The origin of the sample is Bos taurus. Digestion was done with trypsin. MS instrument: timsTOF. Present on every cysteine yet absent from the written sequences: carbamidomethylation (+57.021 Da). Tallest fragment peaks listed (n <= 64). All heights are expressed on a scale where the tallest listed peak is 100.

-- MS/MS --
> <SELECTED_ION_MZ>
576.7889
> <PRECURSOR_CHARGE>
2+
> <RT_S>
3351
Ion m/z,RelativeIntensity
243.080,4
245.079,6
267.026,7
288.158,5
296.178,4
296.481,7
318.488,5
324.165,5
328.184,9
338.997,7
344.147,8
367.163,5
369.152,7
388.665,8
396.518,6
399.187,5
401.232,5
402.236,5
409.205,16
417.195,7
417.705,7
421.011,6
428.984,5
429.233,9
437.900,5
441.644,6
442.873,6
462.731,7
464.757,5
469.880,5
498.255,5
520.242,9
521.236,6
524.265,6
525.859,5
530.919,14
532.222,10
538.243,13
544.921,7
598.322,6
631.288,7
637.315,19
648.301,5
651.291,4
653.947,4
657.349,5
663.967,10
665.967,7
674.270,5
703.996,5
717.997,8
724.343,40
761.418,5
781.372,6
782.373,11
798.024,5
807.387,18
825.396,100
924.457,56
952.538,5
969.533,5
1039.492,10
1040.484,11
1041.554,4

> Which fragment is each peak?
{"y3": 409.205, "y4": 538.243, "y5": 637.315, "y6": 724.343, "y7": 825.396, "y8": 924.457, "y8^2": 462.731, "y9": 1039.492, "y9^2": 520.242, "b3": 328.184, "b4": 429.233, "y7-H2O": 807.387, "b5-H2O": 498.255, "int. TSVE": 417.195}

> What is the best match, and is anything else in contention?
LDVTSVEDFK [very high]

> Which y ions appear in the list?
y3, y4, y5, y6, y7, y8 and y9.

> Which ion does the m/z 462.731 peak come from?
That peak, m/z 462.731, is y8^2: the last 8 residues (VTSVEDFK), charge 2+.

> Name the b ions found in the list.
b3 and b4.